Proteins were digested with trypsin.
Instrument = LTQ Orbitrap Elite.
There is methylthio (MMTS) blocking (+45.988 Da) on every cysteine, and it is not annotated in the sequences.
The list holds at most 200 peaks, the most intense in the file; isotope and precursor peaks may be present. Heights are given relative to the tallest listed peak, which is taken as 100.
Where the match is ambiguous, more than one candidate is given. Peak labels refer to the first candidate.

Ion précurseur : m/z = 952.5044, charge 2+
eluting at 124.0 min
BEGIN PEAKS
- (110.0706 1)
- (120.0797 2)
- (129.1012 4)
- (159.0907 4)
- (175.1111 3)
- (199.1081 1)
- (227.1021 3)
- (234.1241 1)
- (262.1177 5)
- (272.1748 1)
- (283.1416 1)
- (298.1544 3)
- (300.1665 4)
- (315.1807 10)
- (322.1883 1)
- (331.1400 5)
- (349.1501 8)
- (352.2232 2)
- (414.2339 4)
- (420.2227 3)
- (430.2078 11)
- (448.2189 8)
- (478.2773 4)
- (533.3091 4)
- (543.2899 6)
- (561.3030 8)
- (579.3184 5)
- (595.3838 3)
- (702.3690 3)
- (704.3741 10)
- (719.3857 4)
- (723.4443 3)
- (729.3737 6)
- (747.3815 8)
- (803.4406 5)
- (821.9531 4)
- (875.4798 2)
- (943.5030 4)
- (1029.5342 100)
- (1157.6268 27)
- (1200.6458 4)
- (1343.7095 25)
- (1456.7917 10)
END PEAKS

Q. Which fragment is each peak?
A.
y2 +FR 322.1883
y4 +GV 478.2773
y6 +PE 704.3741
y7 +V 803.4406
y9 +PE 1029.5342
y10 +K 1157.6268
y10^2+ 579.3184
y11 +W 1343.7095
y12 +L 1456.7917
y14^2+ +SV 821.9531
b2 +FN 262.1177
b3 +S 349.1501
b4 +V 448.2189
b5 +L 561.3030
b6 +W 747.3815
b7 +K 875.4798
b10 +PEV 1200.6458
b3-H2O 331.1400
b4-H2O 430.2078
b5-H2O 543.2899
b6-H2O 729.3737
a2 234.1241
a4 420.2227
a5 533.3091
a6 719.3857
precursor-H2O^2+ 943.5030
internal PE-CO 199.1081
internal PE 227.1021
internal WK 315.1807
internal NSVL 414.2339
immonium F 120.0797
immonium W 159.0907

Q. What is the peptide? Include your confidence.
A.
1) FNSVLWKPEVPEGVFR, confident

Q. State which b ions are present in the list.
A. b2, b3, b4, b5, b6, b7 and b10.

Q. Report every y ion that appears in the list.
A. y2, y4, y6, y7, y9, y10, y11, y12 and y14.

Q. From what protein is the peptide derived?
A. ASMase_C domain-containing protein (HPBE_LOCUS25117, A0A183GQZ8), residues 230 to 245.

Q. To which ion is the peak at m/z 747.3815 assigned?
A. mz=747.3815; ion=b6; description=the first 6 residues (FNSVLW), charge 1+